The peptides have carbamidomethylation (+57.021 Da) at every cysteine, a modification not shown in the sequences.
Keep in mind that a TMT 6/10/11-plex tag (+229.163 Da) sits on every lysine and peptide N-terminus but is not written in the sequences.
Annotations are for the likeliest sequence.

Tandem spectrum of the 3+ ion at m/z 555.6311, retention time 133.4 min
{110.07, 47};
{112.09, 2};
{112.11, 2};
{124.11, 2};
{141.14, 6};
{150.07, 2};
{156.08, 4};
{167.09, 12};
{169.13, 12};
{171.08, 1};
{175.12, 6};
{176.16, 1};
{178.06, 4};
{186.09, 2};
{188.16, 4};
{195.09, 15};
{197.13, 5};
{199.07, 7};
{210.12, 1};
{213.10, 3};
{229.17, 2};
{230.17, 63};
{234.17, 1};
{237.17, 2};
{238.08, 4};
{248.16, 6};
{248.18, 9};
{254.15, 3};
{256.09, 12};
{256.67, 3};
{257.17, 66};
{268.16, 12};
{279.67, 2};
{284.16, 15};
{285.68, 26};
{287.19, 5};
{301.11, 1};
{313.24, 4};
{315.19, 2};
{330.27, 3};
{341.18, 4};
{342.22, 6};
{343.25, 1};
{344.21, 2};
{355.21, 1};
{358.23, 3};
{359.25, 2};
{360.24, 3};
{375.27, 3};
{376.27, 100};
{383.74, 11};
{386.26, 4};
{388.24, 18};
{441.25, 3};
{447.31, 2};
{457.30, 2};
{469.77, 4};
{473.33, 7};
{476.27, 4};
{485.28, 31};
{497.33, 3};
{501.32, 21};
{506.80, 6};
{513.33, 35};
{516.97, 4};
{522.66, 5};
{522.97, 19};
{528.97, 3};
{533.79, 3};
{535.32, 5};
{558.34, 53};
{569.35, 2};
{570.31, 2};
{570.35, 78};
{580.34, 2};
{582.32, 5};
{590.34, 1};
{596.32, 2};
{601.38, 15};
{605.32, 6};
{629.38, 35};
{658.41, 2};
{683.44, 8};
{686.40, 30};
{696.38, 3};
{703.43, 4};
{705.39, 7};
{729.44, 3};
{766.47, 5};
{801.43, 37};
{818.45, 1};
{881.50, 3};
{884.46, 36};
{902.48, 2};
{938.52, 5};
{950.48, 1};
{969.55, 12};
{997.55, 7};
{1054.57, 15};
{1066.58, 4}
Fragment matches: y1 +K at 376.27 | y2 +H at 513.33 | y2²⁺ at 257.17 | y3 +G at 570.35 | y3²⁺ at 285.68 | y4 +L at 683.44 | y4²⁺ at 342.22 | b1 +G at 287.19 | b2 +T at 388.24 | b3 +L at 501.32 | b4 +G at 558.34 | b5 +A at 629.38 | b6 +G at 686.40 | b7 +D at 801.43 | y1-NH3 at 359.25 | y5-H3PO4 at 766.47 | y5-H3PO4²⁺ at 383.74 | y6-H3PO4 at 881.50 | y6-H3PO4²⁺ at 441.25 | y7-H3PO4 at 938.52 | y7-H3PO4²⁺ at 469.77 | y9-H3PO4 at 1066.58 | y9-H3PO4²⁺ at 533.79 | y10-H3PO4²⁺ at 590.34 | b8-H3PO4 at 884.46 | b9-H3PO4 at 997.55 | b10-H3PO4 at 1054.57 | b11-H3PO4²⁺ at 596.32 | a2 at 360.24 | a3 at 473.33 | a5 at 601.38 | a6 at 658.41 | precursor-H3PO4³⁺ at 522.97 | internal-GH-CO at 167.09 | internal-GAG at 186.09 | internal-GH at 195.09 | internal-GAGD at 301.11 | immonium H at 110.07 | cleaved tag at 230.17
Leading candidate: GTLGAGDT[Phospho]LGHK
Assignment confidence: 0.99
Other possibilities: none
Modifications: phosphorylation on T8 | Monoisotopic mass: 1663.8700 Da | Intensity explained: 75% | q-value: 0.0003 | Source protein: Outer dynein arm protein 1 (ODA1, A8JF70) | Neutral mass: 1663.871 Da | Order not fixed by the main ion series: none

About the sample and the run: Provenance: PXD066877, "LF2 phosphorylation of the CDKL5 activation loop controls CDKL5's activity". The biological material was derived from Chlamydomonas reinhardtii. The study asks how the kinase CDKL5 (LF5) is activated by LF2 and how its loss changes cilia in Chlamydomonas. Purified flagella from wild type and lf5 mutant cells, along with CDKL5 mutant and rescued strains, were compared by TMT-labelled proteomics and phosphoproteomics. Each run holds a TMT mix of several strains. Recorded for this sample: method: TMT 6-plex, Q Exactive Plus. Protein cleavage by trypsin. Fragmentation was carried out by HCD.